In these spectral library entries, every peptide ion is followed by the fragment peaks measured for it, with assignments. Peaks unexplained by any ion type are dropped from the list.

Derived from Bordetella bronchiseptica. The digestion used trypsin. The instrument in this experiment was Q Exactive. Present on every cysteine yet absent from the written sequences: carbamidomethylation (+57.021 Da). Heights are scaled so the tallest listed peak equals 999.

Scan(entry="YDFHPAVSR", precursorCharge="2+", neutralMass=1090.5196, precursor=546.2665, mz_array=[110.072,120.081,136.076,158.092,175.120,279.097,432.257,529.309], intensity_array=[999,234,284,61,152,77,61,794], annotation=["immonium H","immonium F","immonium Y","y_1-17","y_1","b_2","y_4","y_5"])
Confidence in the match: 0.99

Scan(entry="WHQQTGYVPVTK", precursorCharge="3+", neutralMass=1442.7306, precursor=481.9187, mz_array=[101.072,110.072,129.103,130.086,131.082,136.076,147.113,159.076,159.092,169.134,197.129,230.150,248.160,298.177,324.146,444.283,452.206,543.349,745.421], intensity_array=[170,327,426,200,203,998,342,189,304,427,386,170,849,257,361,999,157,139,457], annotation=["immonium Q","immonium H","y_1-18","y_1-17","int TG-28","immonium Y","y_1","int TG","immonium W","int VP-28","int VP","y_2-18","y_2","int PVT","b_2","y_4","b_3","y_5","y_7-18"])
Confidence in the match: 0.99

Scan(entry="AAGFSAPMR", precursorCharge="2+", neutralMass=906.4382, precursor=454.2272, mz_array=[112.087,115.087,120.081,143.082,158.093,175.119,177.103,200.103,205.097,207.113,235.108,292.127,386.185,403.211,474.250,561.283,708.349,765.374,836.416], intensity_array=[70,549,999,392,87,328,324,179,83,624,92,54,295,232,168,534,100,503,68], annotation=["immonium R-17","a_2","immonium F","b_2","y_1-17","y_1","int GF-28","b_3","int GF","int FS-28","int FS","int GFS","y_3-17","y_3","y_4","y_5","y_6","y_7","y_8"])
Confidence in the match: 0.99

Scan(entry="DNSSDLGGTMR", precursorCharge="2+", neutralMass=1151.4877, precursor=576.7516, mz_array=[158.093,175.119,202.082,213.050,230.078,521.251,634.335,749.363,923.428], intensity_array=[196,999,166,141,369,576,353,216,200], annotation=["y_1-17","y_1","a_2","b_2-17","b_2","y_5","y_6","y_7","y_9"])
Confidence in the match: 0.99